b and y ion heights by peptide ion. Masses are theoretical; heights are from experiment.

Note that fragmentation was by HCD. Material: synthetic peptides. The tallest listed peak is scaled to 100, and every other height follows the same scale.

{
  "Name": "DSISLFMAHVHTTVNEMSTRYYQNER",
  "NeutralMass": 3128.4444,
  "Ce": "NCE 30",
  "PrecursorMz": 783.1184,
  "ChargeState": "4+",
  "peaks": [[175.1190, 7, "y1"], [203.0663, 16, "b2"], [316.1503, 8, "b3"], [403.1823, 13, "b4"], [674.3091, 8, "y10²⁺"], [676.9779, 4, "y16³⁺"], [755.6870, 16, "y18³⁺"], [779.3661, 19, "y19³⁺"], [795.8519, 4, "y12²⁺"], [823.0462, 20, "y20³⁺"], [845.3861, 4, "y13²⁺"], [872.0690, 61, "y21³⁺"], [872.3897, 96, "y6"], [895.9100, 12, "y14²⁺"], [904.7563, 3, "b23³⁺"], [909.7637, 35, "y22³⁺"], [938.7744, 100, "y23³⁺"], [946.4338, 23, "y15²⁺"], [976.4691, 8, "y24³⁺"], [1014.9633, 59, "y16²⁺"], [1064.4974, 24, "y17²⁺"], [1133.0269, 15, "y18²⁺"], [1168.5454, 9, "y19²⁺"], [1234.0657, 5, "y20²⁺"]]
}

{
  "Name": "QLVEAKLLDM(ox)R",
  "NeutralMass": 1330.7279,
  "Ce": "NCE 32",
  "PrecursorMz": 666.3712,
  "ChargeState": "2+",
  "peaks": [[175.1190, 9, "y1"], [242.1499, 46, "b2"], [322.1544, 100, "y2"], [341.2183, 28, "b3"], [396.2258, 4, "y6²⁺"], [431.7444, 11, "y7²⁺"], [437.1813, 11, "y3"], [470.2609, 6, "b4"], [496.2657, 7, "y8²⁺"], [545.7999, 19, "y9²⁺"], [550.2654, 21, "y4"], [602.3419, 8, "y10²⁺"], [663.3494, 37, "y5"], [669.3930, 3, "b6"], [782.4771, 6, "b7"], [791.4444, 24, "y6"], [862.4815, 28, "y7"], [895.5612, 3, "b8"], [991.5241, 34, "y8"], [1010.5881, 14, "b9"], [1090.5925, 29, "y9"]]
}

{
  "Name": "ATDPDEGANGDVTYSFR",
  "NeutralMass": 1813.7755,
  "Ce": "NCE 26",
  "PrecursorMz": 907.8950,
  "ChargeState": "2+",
  "peaks": [[173.0921, 2, "b2"], [175.1190, 5, "y1"], [288.1190, 5, "b3"], [322.1874, 5, "y2"], [385.1718, 2, "b4"], [409.2194, 16, "y3"], [500.1987, 3, "b5"], [572.2827, 10, "y4"], [629.2413, 15, "b6"], [658.2993, 2, "y12²⁺"], [673.3304, 19, "y5"], [686.2628, 4, "b7"], [757.2999, 11, "b8"], [764.3392, 100, "y14²⁺"], [772.3988, 9, "y6"], [821.8526, 21, "y15²⁺"], [871.3428, 5, "b9"], [872.3765, 3, "y16²⁺"], [887.4258, 6, "y7"], [944.4472, 22, "y8"], [1043.3912, 2, "b11"], [1058.4901, 27, "y9"], [1129.5272, 10, "y10"], [1142.4596, 3, "b12"], [1186.5487, 38, "y11"], [1243.5073, 1, "b13"], [1315.5913, 11, "y12"], [1406.5707, 1, "b14"], [1430.6183, 6, "y13"], [1527.6710, 9, "y14"], [1642.6980, 2, "y15"]]
}

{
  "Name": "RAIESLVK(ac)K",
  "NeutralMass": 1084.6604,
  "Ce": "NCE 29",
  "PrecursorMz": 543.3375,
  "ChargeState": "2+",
  "peaks": [[147.1128, 36, "y1"], [317.2183, 74, "y2"], [341.2296, 2, "b3"], [385.2320, 1, "b7²⁺"], [416.2867, 11, "y3"], [470.2722, 13, "b4"], [557.3042, 6, "b5"], [616.4028, 6, "y5"], [670.3882, 30, "b6"], [745.4454, 2, "y6"], [769.4567, 100, "b7"], [929.5666, 4, "y8"], [939.5622, 55, "b8"]]
}